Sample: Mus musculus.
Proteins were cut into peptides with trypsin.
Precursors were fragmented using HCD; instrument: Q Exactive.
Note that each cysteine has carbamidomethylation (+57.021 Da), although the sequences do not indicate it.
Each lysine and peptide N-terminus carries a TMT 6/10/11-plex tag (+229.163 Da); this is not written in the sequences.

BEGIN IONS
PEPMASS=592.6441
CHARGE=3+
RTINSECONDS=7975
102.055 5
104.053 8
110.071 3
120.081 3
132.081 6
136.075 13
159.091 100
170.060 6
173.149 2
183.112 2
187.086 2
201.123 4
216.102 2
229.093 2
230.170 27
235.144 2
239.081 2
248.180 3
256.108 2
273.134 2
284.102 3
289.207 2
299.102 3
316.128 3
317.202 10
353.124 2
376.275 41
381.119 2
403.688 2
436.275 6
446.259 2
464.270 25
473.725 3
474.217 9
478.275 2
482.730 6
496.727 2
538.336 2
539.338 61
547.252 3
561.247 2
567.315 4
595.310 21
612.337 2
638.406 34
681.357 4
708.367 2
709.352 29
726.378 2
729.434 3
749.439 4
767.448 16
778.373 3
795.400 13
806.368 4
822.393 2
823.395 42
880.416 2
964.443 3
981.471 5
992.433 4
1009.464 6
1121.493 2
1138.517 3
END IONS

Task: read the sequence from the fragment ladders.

Precursor at m/z 592.6441 and 3+, hence neutral mass 1774.910 Da.

y series read C-terminus first; origin at water plus a proton (19.018):
y1 376.275: +357.257 = K(+229.16)
y2 539.338: +163.063 = Y
y3 638.406: +99.068 = V
y4 767.448: +129.042 = E
Difference between MH+ and the last y ion: 1008.47 = a gap that this step does not resolve

Stepping through the b ions from the N-terminus, beginning from a proton (1.007):
b1 317.202: +316.195 = S with the terminal +229.16
b2 464.270: +147.068 = F
b3 595.310: +131.040 = M
b4 709.352: +114.042 = N
b5 823.395: +114.043 = N
b7 1138.517: +315.122 = possibly E + W (order not shown)
Last b ion to MH+ minus water: 619.39 = a gap that this step does not resolve

From b 823.395, y 767.448 and the neutral mass: 186.08 = W

Result: SFMNNWEVYK, 1774.912 Da (calculated).

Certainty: 0.99
Assignments:
- imm. E, 102.055
- imm. M, 104.053
- imm. F, 120.081
- imm. Y, 136.075
- imm. W, 159.091
- internal NN, 229.093
- tag ion, 230.170
- a1, 289.207
- internal WE, 316.128
- b1, 317.202
- y1, 376.275
- a2, 436.275
- b2-H2O, 446.259
- b2, 464.270
- y2, 539.338
- a3, 567.315
- b3, 595.310
- y3, 638.406
- a4, 681.357
- b4, 709.352
- y4-H2O, 749.439
- y4, 767.448
- a5, 795.400
- b5-NH3, 806.368
- b5, 823.395
- b7-NH3, 1121.493
- b7, 1138.517